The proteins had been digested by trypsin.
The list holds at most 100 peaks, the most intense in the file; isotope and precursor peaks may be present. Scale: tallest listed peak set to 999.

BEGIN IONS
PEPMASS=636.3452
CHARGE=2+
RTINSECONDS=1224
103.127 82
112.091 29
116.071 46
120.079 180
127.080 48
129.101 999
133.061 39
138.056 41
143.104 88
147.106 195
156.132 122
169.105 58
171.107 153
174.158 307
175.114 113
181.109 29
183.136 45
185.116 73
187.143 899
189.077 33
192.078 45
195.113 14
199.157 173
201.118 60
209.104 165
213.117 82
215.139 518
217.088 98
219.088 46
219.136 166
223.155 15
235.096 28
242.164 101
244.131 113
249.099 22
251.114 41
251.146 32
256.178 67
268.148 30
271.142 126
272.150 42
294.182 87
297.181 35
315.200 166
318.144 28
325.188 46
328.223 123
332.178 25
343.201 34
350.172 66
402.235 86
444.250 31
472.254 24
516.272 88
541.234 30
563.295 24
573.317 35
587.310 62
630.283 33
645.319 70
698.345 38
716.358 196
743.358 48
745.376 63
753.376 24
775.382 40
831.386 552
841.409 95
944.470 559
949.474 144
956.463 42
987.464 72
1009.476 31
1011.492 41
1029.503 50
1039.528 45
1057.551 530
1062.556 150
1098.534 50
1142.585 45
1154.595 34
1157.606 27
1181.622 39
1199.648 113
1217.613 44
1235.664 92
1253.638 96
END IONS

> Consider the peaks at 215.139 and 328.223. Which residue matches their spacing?
Peak-to-peak difference 113.084; matches leucine or isoleucine (L/I), residue mass 113.084.

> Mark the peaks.
315.200 = y(3) +PAK; 402.235 = y(4) +S; 516.272 = y(5) +N; 645.319 = y(6) +E; 716.358 = y(7) +A; 831.386 = y(8) +D; 944.470 = y(9) +L; 1057.551 = y(10) +I; 215.139 = b(2) +TI; 328.223 = b(3) +I; 129.101 = y(1)-H2O; 698.345 = y(7)-H2O; 350.172 = y(7)-NH3²⁺; 187.143 = a(2)

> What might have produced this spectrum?
TIILDAENSPAK
Posterior probability: 99%

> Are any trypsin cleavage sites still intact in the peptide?
There are none.

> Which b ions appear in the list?
b2 and b3.

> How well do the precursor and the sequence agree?
Against the calculated m/z of 636.3457, the error is -0.8 ppm.